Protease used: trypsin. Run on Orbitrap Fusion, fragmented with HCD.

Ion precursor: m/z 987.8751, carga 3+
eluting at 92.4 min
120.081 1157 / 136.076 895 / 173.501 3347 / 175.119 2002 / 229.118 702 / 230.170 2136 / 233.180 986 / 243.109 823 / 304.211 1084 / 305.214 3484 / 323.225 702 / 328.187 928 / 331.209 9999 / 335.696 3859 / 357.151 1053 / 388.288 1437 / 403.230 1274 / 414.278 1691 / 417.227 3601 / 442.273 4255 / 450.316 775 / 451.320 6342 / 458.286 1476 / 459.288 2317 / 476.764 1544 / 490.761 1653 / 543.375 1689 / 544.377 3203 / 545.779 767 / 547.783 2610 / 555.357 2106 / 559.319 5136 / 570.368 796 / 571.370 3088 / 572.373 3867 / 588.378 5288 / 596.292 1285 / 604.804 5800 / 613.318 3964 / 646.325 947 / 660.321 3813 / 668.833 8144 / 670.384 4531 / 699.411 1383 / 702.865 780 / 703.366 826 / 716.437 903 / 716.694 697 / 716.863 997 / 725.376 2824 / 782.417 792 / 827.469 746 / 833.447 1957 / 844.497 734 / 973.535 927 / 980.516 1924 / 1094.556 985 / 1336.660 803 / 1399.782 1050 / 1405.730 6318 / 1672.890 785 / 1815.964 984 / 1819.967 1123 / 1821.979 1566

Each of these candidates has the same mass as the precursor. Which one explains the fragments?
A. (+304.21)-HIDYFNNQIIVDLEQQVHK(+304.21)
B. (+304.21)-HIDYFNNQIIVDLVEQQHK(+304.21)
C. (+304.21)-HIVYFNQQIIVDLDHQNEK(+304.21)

Answer: B
Number of matched b and y ions: 17 for A, 20 for B and 3 for C.

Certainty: secure
Fragment ions:
ion	m/z
y1	451.320
y2	588.378
y3	716.437
y4	844.497
y5	973.535
y9	1399.782
b1	442.273
b2	555.357
b3	670.384
b3++	335.696
b4	833.447
b4++	417.227
b5	980.516
b5++	490.761
b6	1094.556
b6++	547.783
b7++	604.804
b8	1336.660
b8++	668.833
b9++	725.376
y2-H2O	570.368
y3-NH3	699.411
y4-NH3	827.469
b7-NH3++	596.292
b8-NH3++	660.321
b9-NH3++	716.863
a1	414.278
int(ID)	229.118
int(NQ)	243.109
int(IVD)	328.187
int(NNQ)	357.151
immonium F	120.081
immonium Y	136.076
cleaved tag	305.214